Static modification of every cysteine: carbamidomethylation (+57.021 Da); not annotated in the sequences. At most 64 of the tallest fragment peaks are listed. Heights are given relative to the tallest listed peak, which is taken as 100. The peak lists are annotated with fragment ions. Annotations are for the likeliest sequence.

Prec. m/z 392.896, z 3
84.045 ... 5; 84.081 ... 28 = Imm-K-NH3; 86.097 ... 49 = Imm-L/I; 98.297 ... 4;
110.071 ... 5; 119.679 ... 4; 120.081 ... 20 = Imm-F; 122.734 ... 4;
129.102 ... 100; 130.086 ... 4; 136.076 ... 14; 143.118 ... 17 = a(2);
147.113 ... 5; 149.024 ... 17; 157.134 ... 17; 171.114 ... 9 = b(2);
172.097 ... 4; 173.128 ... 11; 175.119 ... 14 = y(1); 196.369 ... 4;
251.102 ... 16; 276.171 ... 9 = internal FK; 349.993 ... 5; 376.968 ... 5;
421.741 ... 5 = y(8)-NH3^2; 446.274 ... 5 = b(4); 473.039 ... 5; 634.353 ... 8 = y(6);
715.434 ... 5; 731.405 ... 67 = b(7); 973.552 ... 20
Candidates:
1) VAFKPTSTIGR | 99%
Mods: none
Molecular formula: C53H89N15O15
Theoretical neutral mass: 1175.6663 Da
Order not shown by the fragments: V1-A2, F3-K4, T6-S7, T8-G10

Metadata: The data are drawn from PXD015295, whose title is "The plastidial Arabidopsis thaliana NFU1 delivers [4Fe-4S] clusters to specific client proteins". The origin of the sample is Arabidopsis thaliana. Conditions of this sample: material: seedlings; time: 14 days; extract: anti-GFP co-immunoprecipitate. Enzyme: trypsin. MS used: Q Exactive. Multiply charged fragments may be listed at their singly charged m/z, since the data were charge-deconvoluted.